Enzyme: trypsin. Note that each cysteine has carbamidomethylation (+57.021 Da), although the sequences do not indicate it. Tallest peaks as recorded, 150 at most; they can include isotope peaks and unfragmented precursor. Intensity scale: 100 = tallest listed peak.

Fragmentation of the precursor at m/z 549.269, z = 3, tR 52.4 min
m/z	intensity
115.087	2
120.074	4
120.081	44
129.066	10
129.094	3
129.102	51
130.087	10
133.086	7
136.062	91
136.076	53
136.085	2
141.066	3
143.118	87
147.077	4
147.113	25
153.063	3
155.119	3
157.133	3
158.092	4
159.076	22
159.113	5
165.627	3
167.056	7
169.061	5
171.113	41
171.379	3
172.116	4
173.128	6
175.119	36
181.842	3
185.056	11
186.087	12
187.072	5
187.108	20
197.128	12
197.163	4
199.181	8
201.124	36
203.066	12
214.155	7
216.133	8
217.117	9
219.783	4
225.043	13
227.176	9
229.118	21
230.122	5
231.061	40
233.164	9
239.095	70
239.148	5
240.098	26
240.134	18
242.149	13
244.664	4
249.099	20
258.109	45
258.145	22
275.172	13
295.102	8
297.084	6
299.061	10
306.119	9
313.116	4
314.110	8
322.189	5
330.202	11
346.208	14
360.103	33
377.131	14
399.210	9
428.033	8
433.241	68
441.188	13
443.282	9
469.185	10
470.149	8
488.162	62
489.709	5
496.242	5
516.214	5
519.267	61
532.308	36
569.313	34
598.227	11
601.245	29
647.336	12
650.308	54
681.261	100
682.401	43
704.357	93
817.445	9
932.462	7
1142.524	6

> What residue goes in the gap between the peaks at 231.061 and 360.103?
With a residue mass of 129.043, glutamate (E) matches the gap of 129.042.

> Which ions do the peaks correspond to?
mz,ion
147.11,y1
275.17,y2
346.21,y3
433.24,y4
532.31,y5
647.34,y6
704.36,y7
817.45,y8
932.46,y9
231.06,b2
360.10,b3
488.16,b4
601.25,b5
129.10,y1-H2O
130.09,y1-NH3
258.15,y2-NH3
470.15,b4-H2O
203.07,a2

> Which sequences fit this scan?
DDEQILDLGDVSAQK
Estimated confidence: 0.99

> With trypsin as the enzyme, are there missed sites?
No.

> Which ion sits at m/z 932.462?
Assignment for m/z 932.462: y9, i.e. the last 9 residues (DLGDVSAQK), charge 1+.

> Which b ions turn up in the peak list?
b2, b3, b4 and b5.